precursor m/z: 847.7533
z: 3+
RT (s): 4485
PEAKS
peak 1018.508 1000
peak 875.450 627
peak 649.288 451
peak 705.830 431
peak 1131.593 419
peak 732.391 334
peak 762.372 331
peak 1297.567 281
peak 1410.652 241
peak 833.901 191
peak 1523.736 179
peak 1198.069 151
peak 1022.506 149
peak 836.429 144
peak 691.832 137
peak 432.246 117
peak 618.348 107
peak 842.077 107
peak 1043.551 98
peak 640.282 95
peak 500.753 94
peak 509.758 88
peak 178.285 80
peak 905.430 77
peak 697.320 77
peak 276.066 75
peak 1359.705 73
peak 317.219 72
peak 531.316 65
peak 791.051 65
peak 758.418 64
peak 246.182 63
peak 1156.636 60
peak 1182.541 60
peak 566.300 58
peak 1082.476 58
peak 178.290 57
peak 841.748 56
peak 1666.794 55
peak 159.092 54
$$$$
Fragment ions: y2 +VK (246.182), y3 +A (317.219), y4 +D (432.246), y5 +V (531.316), y6 +S (618.348), y7 +N (732.391), y8 +E[+14.0157] (875.450), y9 +E[+14.0157] (1018.508), y9²⁺ (509.758), y10 +L (1131.593), y10²⁺ (566.300), y12 +DL (1359.705), b7 (836.429), b8 +W (1022.506), b9 +C[+57.0215] (1182.541), b10 +D (1297.567), b10²⁺ (649.288), b11 +L (1410.652), b11²⁺ (705.830), b12 +L (1523.736), b12²⁺ (762.372), b13 +E[+14.0157] (1666.794), b13²⁺ (833.901), b14²⁺ +E[+14.0157] (905.430), b20²⁺ (1198.069), y9-H2O²⁺ (500.753), b10-H2O²⁺ (640.282), b11-NH3²⁺ (697.320), p-H2O³⁺ (841.748), p-NH3³⁺ (842.077), C[+57.0215]D internal (276.066), imm(W) (159.092)
Suggested sequence: NTLLHEQWC[+57.0215]DLLE[+14.0157]E[+14.0157]NSVDAVK (prob. 90%)
PTMs: carbamidomethylation on C9, methylation on E13 and methylation on E14
Monoisotopic mass: 2540.2217 Da
Precursor error: +6.4 ppm
Protein: DNA-directed RNA polymerase subunit beta' (rpoC, P0A8T8)
Protein's organism: Escherichia coli
Order not fixed by the main ion series: N1-Q7

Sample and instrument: This sample is of Escherichia coli origin. The sample: fraction: peptide SEC fraction 8. Digestion was done with trypsin. The spectra come from Orbitrap Fusion Lumos, and fragmentation was by HCD.